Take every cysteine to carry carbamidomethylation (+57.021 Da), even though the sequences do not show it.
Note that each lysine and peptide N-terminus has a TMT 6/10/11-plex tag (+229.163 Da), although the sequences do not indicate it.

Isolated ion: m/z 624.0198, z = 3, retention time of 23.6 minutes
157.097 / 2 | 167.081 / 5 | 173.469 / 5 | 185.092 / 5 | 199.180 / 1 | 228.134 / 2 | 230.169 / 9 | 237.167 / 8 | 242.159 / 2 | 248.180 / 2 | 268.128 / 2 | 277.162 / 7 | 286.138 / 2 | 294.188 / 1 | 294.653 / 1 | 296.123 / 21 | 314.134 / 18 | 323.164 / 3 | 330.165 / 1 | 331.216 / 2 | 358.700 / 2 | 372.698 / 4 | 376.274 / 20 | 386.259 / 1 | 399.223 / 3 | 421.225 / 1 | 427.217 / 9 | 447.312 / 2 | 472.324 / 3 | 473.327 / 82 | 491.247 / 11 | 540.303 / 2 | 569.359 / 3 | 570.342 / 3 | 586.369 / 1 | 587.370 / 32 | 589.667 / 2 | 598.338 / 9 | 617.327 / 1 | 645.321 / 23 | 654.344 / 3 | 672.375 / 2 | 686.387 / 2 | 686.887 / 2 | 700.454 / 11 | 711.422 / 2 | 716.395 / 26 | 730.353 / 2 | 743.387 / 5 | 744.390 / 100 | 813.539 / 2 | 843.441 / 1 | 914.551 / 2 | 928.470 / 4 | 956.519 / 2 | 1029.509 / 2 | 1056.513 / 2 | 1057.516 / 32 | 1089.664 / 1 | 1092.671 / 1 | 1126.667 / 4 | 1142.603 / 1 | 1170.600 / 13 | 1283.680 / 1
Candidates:
#1 TCPGVPSELLNPK - confident, 99%
Elemental formula: C77[13C]8H142N18[15N]2O24S
Calculated mass: 1869.0436 Da
Explained intensity: 85%
Bond coverage: 10 of 12
Species: Chaetomium thermophilum
Observed mass: 1869.038 Da
Order not shown by the fragments: P3-G4, P6-S7
Interpreted peaks: 744.390 (b5); 473.327 (y2); 587.370 (y3); 1057.516 (b8); 716.395 (a5); 645.321 (b4); 296.123 (int. PSE-H2O); 376.274 (y1); 314.134 (int. PSE); 1170.600 (b9); 700.454 (y4); 491.247 (b2); 427.217 (int. PSEL); 230.169 (tag ion); 237.167 (y2²⁺); 167.081 (int. PS-H2O); 185.092 (int. PS); 928.470 (b7); 1126.667 (y8); 570.342 (y3-NH3); 569.359 (y3-H2O); 654.344 (int. PSELLN); 813.539 (y5); 331.216 (b1); 157.097 (int. GV); 228.134 (int. LN); 540.303 (int. PSELL); 294.188 (y3²⁺); 1142.603 (a9); 330.165 (int. SEL); 1283.680 (b10); 617.327 (a4)

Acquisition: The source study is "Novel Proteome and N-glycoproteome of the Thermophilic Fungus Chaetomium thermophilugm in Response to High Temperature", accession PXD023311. organism=Thermochaetoides thermophila. Experimental condition: strain: CGMCC 3.17990; material: mycelium; medium: CCM medium; time: 3 days growth; temperature: 30, 50 and 55 °C mixed in one TMT set; fraction: 10. Proteins were proteolysed with trypsin. The instrument was Q Exactive Plus, and the fragmentation method was HCD.